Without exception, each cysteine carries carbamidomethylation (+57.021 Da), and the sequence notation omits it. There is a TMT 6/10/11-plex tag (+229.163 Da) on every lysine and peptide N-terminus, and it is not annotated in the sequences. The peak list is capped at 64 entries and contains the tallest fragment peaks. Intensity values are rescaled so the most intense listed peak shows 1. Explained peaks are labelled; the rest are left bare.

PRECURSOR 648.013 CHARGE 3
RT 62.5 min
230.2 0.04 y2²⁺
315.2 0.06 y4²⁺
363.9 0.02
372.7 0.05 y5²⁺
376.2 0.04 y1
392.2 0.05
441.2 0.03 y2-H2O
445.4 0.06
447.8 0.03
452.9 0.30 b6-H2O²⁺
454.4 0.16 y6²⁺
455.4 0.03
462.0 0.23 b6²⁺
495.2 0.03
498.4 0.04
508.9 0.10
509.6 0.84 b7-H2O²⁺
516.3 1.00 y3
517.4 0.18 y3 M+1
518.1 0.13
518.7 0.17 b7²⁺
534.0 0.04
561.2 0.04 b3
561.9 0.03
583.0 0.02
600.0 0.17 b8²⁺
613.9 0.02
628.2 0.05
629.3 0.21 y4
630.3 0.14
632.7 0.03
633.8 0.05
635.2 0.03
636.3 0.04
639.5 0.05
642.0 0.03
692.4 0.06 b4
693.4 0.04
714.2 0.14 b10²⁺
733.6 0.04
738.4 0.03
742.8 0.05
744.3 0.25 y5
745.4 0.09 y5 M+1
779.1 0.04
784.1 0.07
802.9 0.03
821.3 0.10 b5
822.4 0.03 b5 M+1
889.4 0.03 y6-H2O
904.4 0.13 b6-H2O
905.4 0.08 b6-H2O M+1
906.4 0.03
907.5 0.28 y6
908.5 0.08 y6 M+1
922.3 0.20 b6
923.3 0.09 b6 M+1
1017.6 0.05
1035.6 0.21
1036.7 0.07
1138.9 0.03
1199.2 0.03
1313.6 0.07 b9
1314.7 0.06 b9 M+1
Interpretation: TTEMETIYDLGT(-h2o)K (high, 90%)
PTMs: dehydration on T12
Calculated monoisotopic mass: 1941.0171 Da
Share of listed intensity explained: 75%
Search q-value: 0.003
Precursor neutral mass: 1941.017 Da
Order taken from the database: T1-E3

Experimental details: Species listed for the study: Homo sapiens and Mus musculus. Proteins were cut into peptides with trypsin. Fragmentation | CID. Fragments were measured at unit resolution, so match them within 0.5 m/z.